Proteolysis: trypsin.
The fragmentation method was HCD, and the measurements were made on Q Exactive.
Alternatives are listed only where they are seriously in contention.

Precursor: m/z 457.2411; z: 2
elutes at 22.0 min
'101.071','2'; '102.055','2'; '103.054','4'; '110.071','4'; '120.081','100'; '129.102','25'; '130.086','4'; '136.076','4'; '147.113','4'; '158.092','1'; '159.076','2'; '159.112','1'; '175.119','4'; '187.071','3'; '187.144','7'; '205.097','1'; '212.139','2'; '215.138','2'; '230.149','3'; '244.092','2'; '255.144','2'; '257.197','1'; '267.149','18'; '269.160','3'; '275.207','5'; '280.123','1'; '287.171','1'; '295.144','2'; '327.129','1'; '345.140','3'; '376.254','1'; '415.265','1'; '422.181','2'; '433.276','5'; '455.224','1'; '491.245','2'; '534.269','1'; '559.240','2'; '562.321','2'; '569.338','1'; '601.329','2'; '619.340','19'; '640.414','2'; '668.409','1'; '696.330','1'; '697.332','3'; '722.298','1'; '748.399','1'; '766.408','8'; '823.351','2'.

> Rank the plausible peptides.
* FFGEGTKK (high)

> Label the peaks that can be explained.
120.08 -> imm(F), 129.10 -> y(1)-H2O, 619.34 -> y(6), 267.15 -> a(2), 766.41 -> y(7), 275.21 -> y(2), 433.28 -> y(4), 147.11 -> y(1), 130.09 -> y(1)-NH3, 230.15 -> int. TK, 187.07 -> int. GE, 269.16 -> int. GTK-H2O, 345.14 -> int. GEGT, 601.33 -> y(6)-H2O, 159.08 -> int. GT, 102.06 -> imm(E), 295.14 -> b(2), 562.32 -> y(5), 212.14 -> int. TK-H2O, 244.09 -> int. GEG, 415.27 -> y(4)-H2O, 257.20 -> y(2)-H2O, 205.10 -> int. FG, 287.17 -> int. GTK, 376.25 -> y(3), 748.40 -> y(7)-H2O
Probable co-eluting peptide: LEDSVTYHC(+57.02)SR, 3+, precursor 456.20. Ions: 175.12 -> y(1), 422.18 -> y(3), 559.24 -> y(4), 722.30 -> y(5), 823.35 -> y(6)